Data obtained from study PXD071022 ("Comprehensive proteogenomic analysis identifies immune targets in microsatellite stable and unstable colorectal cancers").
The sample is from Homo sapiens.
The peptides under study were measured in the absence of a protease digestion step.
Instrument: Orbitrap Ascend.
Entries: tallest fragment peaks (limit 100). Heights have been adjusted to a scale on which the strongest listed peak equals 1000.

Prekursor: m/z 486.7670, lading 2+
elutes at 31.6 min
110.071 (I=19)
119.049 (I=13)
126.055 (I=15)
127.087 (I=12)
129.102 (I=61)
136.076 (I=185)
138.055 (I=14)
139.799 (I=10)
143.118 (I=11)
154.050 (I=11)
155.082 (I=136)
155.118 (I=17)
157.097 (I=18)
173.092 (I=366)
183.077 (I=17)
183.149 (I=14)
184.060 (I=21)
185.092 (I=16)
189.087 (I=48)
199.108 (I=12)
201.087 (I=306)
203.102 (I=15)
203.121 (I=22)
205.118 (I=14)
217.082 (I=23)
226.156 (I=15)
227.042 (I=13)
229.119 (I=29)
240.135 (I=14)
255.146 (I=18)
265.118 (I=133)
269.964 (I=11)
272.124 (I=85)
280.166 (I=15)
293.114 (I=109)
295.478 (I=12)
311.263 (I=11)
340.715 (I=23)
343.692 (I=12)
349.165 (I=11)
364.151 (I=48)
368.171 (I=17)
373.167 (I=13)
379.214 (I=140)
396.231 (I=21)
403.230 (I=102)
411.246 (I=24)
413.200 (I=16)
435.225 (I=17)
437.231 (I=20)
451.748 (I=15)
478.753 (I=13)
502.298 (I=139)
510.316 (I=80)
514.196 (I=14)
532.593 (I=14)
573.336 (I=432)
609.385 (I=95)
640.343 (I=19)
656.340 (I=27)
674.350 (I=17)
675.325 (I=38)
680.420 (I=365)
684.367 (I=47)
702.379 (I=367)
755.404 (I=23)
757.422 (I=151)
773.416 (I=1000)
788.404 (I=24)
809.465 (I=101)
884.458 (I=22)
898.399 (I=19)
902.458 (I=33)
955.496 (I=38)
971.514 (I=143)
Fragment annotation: 110.071 = immonium H; 136.076 = immonium Y; 255.146 = y2; 265.118 = a2; 293.114 = b2; 340.715 = y6^2+; 364.151 = b3; 396.231 = y7-18^2+; 411.246 = y3; 510.316 = y4; 609.385 = y5; 680.420 = y6; 809.465 = y7
First choice: YEAVVRHV
Estimated confidence: 99%
PTMs: none; Chemical formula: C44H69N13O12; Monoisotopic mass: 971.5189 Da; Bonds covered: 6 of 7; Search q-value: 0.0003; From protein: Tyrosine-protein phosphatase non-receptor type 23 (PTPN23, Q9H3S7); Observed mass: 971.519 Da; Order taken from the database: H7-V8
Probably mixed in: AEAEAVREV/2 at m/z 487.25, with 201.087 = b2; 272.124 = b3; 403.230 = y3; 502.298 = y4; 573.336 = y5; 702.379 = y6; 773.416 = y7; 902.458 = y8